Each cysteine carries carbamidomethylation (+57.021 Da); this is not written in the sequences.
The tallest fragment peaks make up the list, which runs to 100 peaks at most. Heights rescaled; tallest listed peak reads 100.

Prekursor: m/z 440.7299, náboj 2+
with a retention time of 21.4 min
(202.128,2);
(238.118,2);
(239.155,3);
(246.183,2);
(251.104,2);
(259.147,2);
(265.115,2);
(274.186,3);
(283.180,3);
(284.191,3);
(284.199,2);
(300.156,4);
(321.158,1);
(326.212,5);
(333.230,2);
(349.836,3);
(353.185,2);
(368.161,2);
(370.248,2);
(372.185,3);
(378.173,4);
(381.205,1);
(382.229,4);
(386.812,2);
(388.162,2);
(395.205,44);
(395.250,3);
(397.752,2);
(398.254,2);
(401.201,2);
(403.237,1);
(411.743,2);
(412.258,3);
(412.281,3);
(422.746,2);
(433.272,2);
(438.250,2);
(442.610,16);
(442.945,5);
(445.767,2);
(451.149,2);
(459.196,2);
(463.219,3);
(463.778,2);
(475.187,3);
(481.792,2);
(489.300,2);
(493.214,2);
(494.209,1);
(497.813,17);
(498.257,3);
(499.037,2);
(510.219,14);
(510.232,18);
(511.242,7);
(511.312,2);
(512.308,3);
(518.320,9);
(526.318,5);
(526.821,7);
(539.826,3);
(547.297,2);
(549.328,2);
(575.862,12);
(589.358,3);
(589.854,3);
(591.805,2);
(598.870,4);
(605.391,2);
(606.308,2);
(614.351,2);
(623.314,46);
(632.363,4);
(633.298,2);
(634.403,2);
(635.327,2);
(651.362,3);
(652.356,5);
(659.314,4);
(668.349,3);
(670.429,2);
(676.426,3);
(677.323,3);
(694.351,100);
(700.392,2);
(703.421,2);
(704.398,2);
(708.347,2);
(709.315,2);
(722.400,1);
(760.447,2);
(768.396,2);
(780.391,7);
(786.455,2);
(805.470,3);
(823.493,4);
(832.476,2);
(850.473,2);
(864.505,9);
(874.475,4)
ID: SVALDYGR - 98%
Monoisotopic mass: 879.4450 Da
Precursor mass error: +0.2 ppm
Explained intensity: 43%
Precursor neutral mass: 879.445 Da
Order taken from the database: S1-V2, Y6-R8
Fragment annotation: 395.21 [y3]; 510.23 [y4]; 623.31 [y5]; 694.35 [y6]; 378.17 [y3-17]; 493.21 [y4-17]; 677.32 [y6-17]; 284.20 [internal-VAL]; 300.16 [internal-ALD]; 463.22 [internal-ALDY]

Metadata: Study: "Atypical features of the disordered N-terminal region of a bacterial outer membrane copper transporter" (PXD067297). The sample material stems from Caulobacter vibrioides NA1000. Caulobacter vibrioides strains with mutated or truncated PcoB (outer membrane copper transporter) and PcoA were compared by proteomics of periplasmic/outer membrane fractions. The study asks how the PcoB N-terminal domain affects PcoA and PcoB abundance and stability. Sample conditions: strain: NA1000; medium: PYE. Proteolysis was carried out with trypsin. The spectra were recorded on timsTOF Pro.